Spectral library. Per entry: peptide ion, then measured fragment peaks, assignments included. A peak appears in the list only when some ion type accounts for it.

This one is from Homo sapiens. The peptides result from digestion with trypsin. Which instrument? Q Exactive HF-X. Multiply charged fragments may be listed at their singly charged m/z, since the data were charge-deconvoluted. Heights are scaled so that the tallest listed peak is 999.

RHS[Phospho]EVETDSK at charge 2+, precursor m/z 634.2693
216.135 139 y2-H2O
234.145 800 y2
294.167 209 b2
349.170 91 y3
363.190 153 b3-H3PO4
450.220 142 y4
492.233 99 b4-H3PO4
579.263 86 y5
591.300 62 b5-H3PO4
720.348 170 b6-H3PO4
821.389 83 b7-H3PO4
876.397 140 y8-H3PO4
936.417 999 b8-H3PO4
1023.447 182 b9-H3PO4
1034.399 106 b8
Confidence in the match: 99%

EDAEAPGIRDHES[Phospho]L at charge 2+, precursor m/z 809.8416
201.087 118 int(AE)
227.067 24 b2-H2O
245.077 77 b2
272.124 70 int(AEA)
298.103 89 b3-H2O
316.114 123 b3
387.151 40 int(DAEA)
417.162 24 a4
427.145 108 b4-H2O
445.156 90 b4
498.182 33 b5-H2O
516.193 38 b5
538.776 68 y10-H3PO4²⁺
738.347 44 y6-H3PO4
908.462 61 y8-H3PO4
1005.512 999 y9-H3PO4
1054.484 35 b10
1076.550 200 y10-H3PO4
1103.489 312 y9
1163.540 32 a11
1174.525 125 y10
1191.537 80 b11
1205.591 52 y11-H3PO4
1276.629 101 y12-H3PO4
1302.568 46 b12-H2O
1320.582 55 b12
1374.605 48 y12
1389.603 87 b13-H3PO4
Confidence in the match: 99%

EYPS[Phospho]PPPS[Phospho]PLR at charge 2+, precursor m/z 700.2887
265.119 403 a2
293.114 108 b2
373.223 295 y7-H3PO4²⁺
385.257 341 y3
551.330 364 y5-H3PO4
648.385 413 y6-H3PO4
649.306 176 y5
745.438 607 y7-H3PO4
746.352 735 y6
843.413 725 y7
1009.489 999 y9-H3PO4
1107.470 307 y9
Confidence in the match: 99%

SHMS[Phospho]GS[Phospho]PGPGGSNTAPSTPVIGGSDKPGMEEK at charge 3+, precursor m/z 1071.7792
225.100 79 b2
258.147 35 y2-H2O
268.131 124 int(PST-H2O)
276.157 31 y2
286.141 42 int(PST)
310.214 28 int(PVI)
356.143 43 b3
482.265 50 int(PSTPV)
551.204 88 b12-H3PO4²⁺
595.352 28 int(PSTPVI)
649.184 228 b6-H3PO4
658.745 36 b14-H3PO4²⁺
690.316 268 y6
698.724 24 b14-H2O²⁺
803.260 30 b8-H3PO4
818.410 135 y7
1020.471 42 y9
1077.497 128 y10
1117.503 33 y11-NH3
1134.515 569 y11
1247.603 429 y12
1387.518 153 b15-H3PO4
1425.721 25 y14-H2O
1426.706 27 y14-NH3
1443.723 999 y14
1467.497 65 b15-H2O
1468.483 67 b15-NH3
1485.502 48 b15
1526.759 39 y15-H2O
1544.773 79 y15
1710.847 58 y17-H2O
1728.853 740 y17
1799.883 37 y18
2159.052 31 y22
2313.110 82 y24
2450.171 61 y26-NH3
2467.185 412 y26
Confidence in the match: 95%

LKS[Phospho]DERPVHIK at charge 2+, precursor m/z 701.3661
224.176 86 b2-H2O
242.187 331 b2
260.197 209 y2
311.207 87 b3-H3PO4
397.258 72 y3
426.238 51 b4-H3PO4
439.766 87 y7²⁺
580.779 50 y9²⁺
593.378 79 y5
595.837 130 y10-H3PO4²⁺
711.382 74 b6-H3PO4
749.486 50 y6
878.519 277 y7
907.500 51 b8-H3PO4
993.547 223 y8
1044.558 999 b9-H3PO4
1062.568 950 y9-H3PO4
1142.530 55 b9
1157.647 471 b10-H3PO4
1401.723 475 precursor
Confidence in the match: 99%